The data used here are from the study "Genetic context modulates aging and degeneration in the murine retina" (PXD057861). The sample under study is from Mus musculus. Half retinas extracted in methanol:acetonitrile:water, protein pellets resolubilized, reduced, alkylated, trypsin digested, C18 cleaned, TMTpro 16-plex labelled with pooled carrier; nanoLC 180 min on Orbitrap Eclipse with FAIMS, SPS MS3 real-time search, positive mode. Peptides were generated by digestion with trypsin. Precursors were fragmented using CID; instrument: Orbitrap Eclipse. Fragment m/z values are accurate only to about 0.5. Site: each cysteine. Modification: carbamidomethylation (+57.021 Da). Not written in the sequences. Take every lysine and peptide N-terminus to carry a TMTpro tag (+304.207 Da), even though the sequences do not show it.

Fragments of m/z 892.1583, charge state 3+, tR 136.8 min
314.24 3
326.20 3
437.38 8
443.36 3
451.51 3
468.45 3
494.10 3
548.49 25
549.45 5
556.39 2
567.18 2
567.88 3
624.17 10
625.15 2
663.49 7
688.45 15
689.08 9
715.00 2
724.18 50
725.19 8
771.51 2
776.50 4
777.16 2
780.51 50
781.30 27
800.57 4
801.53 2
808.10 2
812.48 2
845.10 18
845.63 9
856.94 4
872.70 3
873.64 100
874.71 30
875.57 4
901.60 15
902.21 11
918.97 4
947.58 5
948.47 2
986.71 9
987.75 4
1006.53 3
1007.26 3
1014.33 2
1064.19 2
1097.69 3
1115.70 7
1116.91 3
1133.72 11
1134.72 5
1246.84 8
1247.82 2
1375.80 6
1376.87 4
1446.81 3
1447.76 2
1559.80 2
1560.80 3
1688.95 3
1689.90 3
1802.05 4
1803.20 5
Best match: YFGQFGEIEAIELPIDPK (very high, 99%)
Modified residues: only the fixed ones
Elemental formula: C114[13C]14H194N22[15N]4O35
Theoretical neutral mass: 2673.4551 Da
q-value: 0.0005
Source protein: Heterogeneous nuclear ribonucleoprotein A/B (Hnrnpab, Q99020)
Protein's organism: Mus musculus
Measured neutral mass: 2673.453 Da
Order not fixed by the main ion series: F2-Q4, G6-E7
Fragment matches: {"437.38": "y5^2+", "451.51": "y1", "468.45": "b1", "494.10": "y6^2+", "548.49": "y2", "549.45": "y2 M+1", "624.17": "b8^2+", "663.49": "y3", "688.45": "b9^2+", "724.18": "b10^2+", "776.50": "y4", "780.51": "b11^2+", "800.57": "b4", "801.53": "b4 M+1", "845.10": "b12^2+", "873.64": "y5", "874.71": "y5 M+1", "901.60": "b13^2+", "947.58": "b5", "948.47": "b5 M+1", "986.71": "y6", "987.75": "y6 M+1", "1064.19": "b16^2+", "1097.69": "y7-H2O", "1133.72": "b7", "1134.72": "b7 M+1", "1246.84": "b8", "1247.82": "b8 M+1", "1375.80": "b9", "1376.87": "b9 M+1", "1446.81": "b10", "1447.76": "b10 M+1", "1559.80": "b11", "1688.95": "b12", "1689.90": "b12 M+1", "1802.05": "b13", "1803.20": "b13 M+1"}